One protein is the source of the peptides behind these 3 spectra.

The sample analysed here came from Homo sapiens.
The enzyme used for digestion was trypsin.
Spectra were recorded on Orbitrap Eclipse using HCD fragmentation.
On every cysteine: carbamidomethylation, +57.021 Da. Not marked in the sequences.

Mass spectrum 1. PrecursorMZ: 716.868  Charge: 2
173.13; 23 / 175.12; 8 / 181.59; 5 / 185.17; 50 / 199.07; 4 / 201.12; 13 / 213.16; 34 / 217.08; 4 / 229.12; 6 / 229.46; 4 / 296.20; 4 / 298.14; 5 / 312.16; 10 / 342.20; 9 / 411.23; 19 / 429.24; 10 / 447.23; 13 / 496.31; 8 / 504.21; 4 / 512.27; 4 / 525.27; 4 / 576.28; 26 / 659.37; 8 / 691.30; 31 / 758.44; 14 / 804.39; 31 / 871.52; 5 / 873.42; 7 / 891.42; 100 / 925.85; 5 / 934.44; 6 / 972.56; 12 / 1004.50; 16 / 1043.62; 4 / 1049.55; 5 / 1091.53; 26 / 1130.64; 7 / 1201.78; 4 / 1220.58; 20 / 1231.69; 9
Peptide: LVESISLDENGTR (0.99)
Assigned peaks: y_1 (175.12); a_2 (185.17); int ES-H2O (199.07); b_2 (213.16); int ES (217.08); int VE (229.12); b_3 (342.20); b_4-H2O (411.23); b_4 (429.24); y_4 (447.23); y_5 (576.28); y_6 (691.30); y_7 (804.39); y_8-H2O (873.42); y_8 (891.42); y_9 (1004.50); y_10 (1091.53); y_11 (1220.58)
Likely also present: TVTSATIVYHLAR (2+), giving b_2 (201.12); y_5 (659.37); y_6 (758.44); y_7 (871.52); y_8 (972.56); y_10 (1130.64)

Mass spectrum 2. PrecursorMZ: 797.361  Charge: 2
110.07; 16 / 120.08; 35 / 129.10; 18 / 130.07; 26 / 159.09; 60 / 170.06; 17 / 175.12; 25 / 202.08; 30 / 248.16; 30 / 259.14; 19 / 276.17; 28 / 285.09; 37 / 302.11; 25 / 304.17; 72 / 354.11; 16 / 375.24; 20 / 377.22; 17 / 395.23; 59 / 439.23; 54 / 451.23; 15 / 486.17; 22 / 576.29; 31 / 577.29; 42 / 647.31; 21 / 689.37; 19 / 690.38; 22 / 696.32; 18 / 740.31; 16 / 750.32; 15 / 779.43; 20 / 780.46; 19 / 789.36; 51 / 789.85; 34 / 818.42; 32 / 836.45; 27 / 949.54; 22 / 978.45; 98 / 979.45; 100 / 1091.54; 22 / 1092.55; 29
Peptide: WDSNICELHYTR (0.99)
Assigned peaks: imm H (110.07); imm W (159.09); y_1 (175.12); y_2-NH3 (259.14); y_2 (276.17); b_2 (302.11); y_3 (439.23); b_4-NH3 (486.17); y_4 (576.29); y_5 (689.37); y_6 (818.42); y_7 (978.45); y_7 13C (979.45); y_8 (1091.54); y_8 13C (1092.55)

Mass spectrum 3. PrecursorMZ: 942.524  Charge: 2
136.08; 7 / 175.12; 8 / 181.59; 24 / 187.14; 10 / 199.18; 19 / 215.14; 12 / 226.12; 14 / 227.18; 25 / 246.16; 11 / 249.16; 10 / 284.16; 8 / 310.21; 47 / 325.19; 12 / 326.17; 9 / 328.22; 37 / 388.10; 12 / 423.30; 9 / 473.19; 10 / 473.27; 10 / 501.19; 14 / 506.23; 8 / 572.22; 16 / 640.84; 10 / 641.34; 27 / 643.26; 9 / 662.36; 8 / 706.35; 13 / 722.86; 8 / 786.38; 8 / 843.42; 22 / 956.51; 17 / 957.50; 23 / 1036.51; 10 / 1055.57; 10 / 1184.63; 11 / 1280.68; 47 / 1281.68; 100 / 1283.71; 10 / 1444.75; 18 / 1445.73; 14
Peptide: ILTIYPQVLHSLMEAR (0.99)
Assigned peaks: imm Y (136.08); y_1 (175.12); int LT-CO (187.14); a_2 (199.18); int LT (215.14); int PQ (226.12); b_2 (227.18); y_2 (246.16); b_3-H2O (310.21); int PQV (325.19); b_3 (328.22); b_4-H2O (423.30); y_11^2 (640.84); int PQVLHS (662.36); y_6 (706.35); y_7 (843.42); y_8 (956.51); y_9 (1055.57); y_11 (1280.68)

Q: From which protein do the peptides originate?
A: E3 ubiquitin-protein ligase RNF213 (RNF213, Q63HN8).